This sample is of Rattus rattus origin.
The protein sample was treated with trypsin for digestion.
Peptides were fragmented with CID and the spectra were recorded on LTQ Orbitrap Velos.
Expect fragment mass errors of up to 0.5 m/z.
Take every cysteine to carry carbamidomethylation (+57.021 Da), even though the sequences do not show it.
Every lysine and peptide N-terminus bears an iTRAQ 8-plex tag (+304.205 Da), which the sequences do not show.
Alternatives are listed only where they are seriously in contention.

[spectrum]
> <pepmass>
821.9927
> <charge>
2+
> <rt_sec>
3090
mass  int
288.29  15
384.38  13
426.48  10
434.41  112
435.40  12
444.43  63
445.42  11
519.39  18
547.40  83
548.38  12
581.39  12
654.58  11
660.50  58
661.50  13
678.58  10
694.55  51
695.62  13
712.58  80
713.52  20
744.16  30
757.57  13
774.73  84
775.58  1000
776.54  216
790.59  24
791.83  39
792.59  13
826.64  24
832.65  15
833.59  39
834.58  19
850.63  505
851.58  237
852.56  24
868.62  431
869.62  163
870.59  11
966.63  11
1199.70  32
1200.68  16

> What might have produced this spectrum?
  EIIDPVLDRIR [confident]

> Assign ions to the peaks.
{"288.29": "y2", "434.41": "b1", "435.40": "b1 iso1", "444.43": "y3", "445.42": "y3 iso1", "547.40": "b2", "548.38": "b2 iso1", "660.50": "b3", "661.50": "b3 iso1", "775.58": "b4", "776.54": "b4 iso1", "850.63": "y7-H2O", "868.62": "y7", "869.62": "y7 iso1", "1199.70": "b8", "1200.68": "b8 iso1"}

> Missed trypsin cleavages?
The peptide has 1, after R9.